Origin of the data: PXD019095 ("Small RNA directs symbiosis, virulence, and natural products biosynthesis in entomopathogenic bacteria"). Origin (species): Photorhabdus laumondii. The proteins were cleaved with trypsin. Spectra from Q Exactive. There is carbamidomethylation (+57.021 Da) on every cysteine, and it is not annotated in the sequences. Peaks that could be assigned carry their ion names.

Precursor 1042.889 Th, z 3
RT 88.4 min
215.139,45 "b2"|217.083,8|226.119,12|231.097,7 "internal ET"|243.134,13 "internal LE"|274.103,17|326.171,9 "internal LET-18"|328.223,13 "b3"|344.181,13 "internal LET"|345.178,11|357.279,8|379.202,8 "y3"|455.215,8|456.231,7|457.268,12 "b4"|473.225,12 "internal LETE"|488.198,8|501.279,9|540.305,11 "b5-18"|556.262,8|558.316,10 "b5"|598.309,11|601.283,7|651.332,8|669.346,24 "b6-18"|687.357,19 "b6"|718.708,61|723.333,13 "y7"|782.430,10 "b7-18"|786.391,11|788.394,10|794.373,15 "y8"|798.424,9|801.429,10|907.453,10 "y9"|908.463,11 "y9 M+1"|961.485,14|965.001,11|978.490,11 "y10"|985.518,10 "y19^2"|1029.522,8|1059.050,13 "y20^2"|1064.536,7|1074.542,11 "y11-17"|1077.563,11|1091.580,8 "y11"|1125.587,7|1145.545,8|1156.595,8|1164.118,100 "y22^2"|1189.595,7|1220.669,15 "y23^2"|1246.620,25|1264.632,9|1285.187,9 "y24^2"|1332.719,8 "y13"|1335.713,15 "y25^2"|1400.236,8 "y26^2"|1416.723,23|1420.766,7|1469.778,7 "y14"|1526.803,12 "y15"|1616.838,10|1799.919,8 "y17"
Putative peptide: TLLETEIPIFGICLGHQLLALASGAETMK - 99%
PTMs: only the fixed ones
Elemental formula: C140H232N34O42S2
Matched intensity: 56%
Cleavages seen: 18 of 28
Source protein: Carbamoyl phosphate synthase small chain (carA, Q7N8W2)
Precursor neutral mass: 3125.645 Da